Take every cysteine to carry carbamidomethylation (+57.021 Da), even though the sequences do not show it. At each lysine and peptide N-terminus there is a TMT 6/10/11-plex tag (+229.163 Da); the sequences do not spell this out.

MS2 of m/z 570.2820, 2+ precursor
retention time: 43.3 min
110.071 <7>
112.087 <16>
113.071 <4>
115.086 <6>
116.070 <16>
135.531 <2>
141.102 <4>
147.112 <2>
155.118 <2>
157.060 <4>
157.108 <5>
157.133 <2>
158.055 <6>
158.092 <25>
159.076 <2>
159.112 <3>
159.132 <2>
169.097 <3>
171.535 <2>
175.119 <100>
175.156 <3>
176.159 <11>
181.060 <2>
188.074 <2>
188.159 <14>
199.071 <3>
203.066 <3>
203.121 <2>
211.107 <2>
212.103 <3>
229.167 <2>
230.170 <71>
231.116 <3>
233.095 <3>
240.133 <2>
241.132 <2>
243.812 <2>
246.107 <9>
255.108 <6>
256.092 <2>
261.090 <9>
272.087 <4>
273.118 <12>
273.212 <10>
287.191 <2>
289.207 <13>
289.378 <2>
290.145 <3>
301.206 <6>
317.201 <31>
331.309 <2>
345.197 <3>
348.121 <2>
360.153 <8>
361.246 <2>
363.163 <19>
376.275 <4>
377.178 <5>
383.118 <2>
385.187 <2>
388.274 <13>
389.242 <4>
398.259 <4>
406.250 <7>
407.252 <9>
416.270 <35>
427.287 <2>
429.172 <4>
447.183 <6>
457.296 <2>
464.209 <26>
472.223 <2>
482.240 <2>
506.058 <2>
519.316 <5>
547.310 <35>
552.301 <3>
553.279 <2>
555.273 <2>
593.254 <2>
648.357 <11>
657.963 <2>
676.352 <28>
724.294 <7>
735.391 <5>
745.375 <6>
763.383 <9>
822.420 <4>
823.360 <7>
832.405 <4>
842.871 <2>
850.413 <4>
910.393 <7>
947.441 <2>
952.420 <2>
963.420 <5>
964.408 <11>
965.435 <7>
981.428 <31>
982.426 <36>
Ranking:
* SVMESSDR: 0.99
PTMs: only the fixed ones
Elemental formula: C42[13C]4H79N12[15N]O18S
Monoisotopic mass: 1138.5491 Da
Intensity explained: 62%
Bond coverage: 7 of 7
Organism: Homo sapiens
What each peak is: 175.119 is y1; 290.145 is y2; 377.178 is y3; 464.209 is y4; 593.254 is y5; 724.294 is y6; 823.360 is y7; 317.201 is b1; 416.270 is b2; 547.310 is b3; 676.352 is b4; 763.383 is b5; 850.413 is b6; 965.435 is b7; 157.108 is y1-H2O; 158.092 is y1-NH3; 273.118 is y2-NH3; 360.153 is y3-NH3; 447.183 is y4-NH3; 398.259 is b2-H2O; 745.375 is b5-H2O; 832.405 is b6-H2O; 947.441 is b7-H2O; 289.207 is a1; 388.274 is a2; 519.316 is a3; 648.357 is a4; 735.391 is a5; 822.420 is a6; 203.066 is int SD; 203.121 is int VM-CO; 231.116 is int VM; 233.095 is int ME-CO; 261.090 is int ME; 348.121 is int MES; 112.087 is Imm-R-NH3; 230.170 is cleaved tag

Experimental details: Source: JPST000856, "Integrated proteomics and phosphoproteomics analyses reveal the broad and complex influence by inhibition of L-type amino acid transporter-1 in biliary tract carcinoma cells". The biological material was derived from Homo sapiens. Conditions of this sample: strain: KKU-100; material: biliary tract cancer cells; extract: whole proteome. The proteins were cleaved with trypsin. What were the spectra measured on? Q Exactive.